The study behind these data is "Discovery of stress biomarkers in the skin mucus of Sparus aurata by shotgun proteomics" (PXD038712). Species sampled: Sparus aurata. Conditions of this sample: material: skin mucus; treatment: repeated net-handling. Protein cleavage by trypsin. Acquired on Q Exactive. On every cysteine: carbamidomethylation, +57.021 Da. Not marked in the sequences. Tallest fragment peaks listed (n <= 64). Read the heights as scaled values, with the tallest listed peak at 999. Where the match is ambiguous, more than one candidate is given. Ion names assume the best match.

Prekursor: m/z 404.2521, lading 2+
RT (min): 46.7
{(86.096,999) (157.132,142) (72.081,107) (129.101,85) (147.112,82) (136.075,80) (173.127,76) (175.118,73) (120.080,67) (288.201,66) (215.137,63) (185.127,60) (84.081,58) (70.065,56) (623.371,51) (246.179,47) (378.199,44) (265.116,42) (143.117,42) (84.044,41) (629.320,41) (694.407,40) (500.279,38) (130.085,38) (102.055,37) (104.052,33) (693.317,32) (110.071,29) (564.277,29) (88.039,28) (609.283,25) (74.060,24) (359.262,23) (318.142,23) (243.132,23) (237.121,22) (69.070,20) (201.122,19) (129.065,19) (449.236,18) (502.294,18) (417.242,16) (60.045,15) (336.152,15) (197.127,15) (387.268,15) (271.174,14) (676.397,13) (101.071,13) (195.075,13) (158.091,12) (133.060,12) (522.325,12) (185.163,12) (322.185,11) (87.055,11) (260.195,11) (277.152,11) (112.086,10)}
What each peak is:
m/z 147.112: y1
m/z 246.179: y2
m/z 359.262: y3
m/z 522.325: y4
m/z 623.371: y5
m/z 694.407: y6
m/z 185.127: b2
m/z 449.236: b4
m/z 129.101: y1-H2O
m/z 130.085: y1-NH3
m/z 676.397: y6-H2O
m/z 157.132: a2
m/z 237.121: internal-TY-CO
m/z 265.116: internal-TY
m/z 277.152: internal-YL
m/z 318.142: internal-ATY-H2O
m/z 336.152: internal-ATY
m/z 378.199: internal-TYL
m/z 72.081: Imm-V
m/z 74.060: Imm-T
m/z 84.081: Imm-K-NH3
m/z 86.096: Imm-L/I
m/z 136.075: Imm-Y
Peptide call: LATYLVK
Probability correct: 99%
PTMs: none | Chemical formula: C39H66N8O10 | Theoretical neutral mass: 806.4902 Da | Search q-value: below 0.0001 | Protein's organism: Sparus aurata